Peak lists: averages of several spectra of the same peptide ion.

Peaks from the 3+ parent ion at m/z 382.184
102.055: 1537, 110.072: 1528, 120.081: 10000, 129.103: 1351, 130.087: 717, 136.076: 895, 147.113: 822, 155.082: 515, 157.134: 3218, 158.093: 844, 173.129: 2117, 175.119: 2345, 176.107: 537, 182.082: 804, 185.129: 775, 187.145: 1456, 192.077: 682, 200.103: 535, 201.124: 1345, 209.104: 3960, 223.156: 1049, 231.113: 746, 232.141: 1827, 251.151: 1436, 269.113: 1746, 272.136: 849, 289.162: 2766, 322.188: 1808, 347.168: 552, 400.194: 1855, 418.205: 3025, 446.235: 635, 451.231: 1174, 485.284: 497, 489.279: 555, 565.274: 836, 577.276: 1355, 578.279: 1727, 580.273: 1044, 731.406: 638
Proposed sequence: AHIEEFENR (firm)
Theoretical neutral mass: 1143.5309 Da
Explained intensity: 58%
Bonds covered: 7 of 8
Labelled peaks: 102.055 -> Imm-E; 110.072 -> Imm-H; 120.081 -> Imm-F; 158.093 -> y1-NH3+; 175.119 -> y1+; 209.104 -> b2+; 223.156 -> int(HI-CO); 251.151 -> int(HI); 272.136 -> y2-NH3+; 289.162 -> y2+; 322.188 -> b3+; 400.194 -> y3-H2O+; 418.205 -> y3+; 451.231 -> b4+; 565.274 -> y4+; 580.273 -> b5+

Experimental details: The sample material stems from Escherichia coli. The experiment used HCD for fragmentation.